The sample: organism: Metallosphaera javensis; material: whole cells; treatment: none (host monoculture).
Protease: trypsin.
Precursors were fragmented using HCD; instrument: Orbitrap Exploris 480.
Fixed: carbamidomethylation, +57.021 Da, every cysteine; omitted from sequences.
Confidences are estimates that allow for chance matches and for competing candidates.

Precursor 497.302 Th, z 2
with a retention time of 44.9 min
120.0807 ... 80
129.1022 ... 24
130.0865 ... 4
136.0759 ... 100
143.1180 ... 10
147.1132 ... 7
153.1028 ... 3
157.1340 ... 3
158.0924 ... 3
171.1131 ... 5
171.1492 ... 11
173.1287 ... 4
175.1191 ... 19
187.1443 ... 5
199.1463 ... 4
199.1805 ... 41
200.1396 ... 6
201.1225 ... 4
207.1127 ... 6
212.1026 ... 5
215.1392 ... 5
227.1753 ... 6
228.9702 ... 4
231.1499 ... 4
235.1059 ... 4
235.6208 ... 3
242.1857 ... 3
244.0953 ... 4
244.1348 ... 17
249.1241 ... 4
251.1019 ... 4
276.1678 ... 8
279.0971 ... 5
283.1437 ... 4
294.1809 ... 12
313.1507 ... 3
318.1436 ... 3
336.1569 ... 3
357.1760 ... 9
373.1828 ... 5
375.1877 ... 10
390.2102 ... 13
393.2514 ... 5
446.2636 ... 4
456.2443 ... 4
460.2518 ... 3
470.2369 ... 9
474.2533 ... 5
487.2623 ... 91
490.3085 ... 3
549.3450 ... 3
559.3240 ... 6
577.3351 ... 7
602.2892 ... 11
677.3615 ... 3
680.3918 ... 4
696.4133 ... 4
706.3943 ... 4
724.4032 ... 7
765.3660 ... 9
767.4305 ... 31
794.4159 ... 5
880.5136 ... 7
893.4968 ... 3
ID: IISSSLVFK
Match confidence: 99%
Modifications: none | Elemental formula: C47H80N10O13 | Theoretical neutral mass: 992.5906 Da | Explained intensity: 33% | Bond coverage: 6 of 8 | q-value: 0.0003 | Observed mass: 992.589 Da
Annotated peaks:
- 147.1132: y1
- 294.1809: y2
- 393.2514: y3
- 680.3918: y6
- 767.4305: y7
- 880.5136: y8
- 227.1753: b2
- 129.1022: y1-H2O
- 130.0865: y1-NH3
- 199.1805: a2
- 375.1877: int. ISSS
- 120.0807: immonium F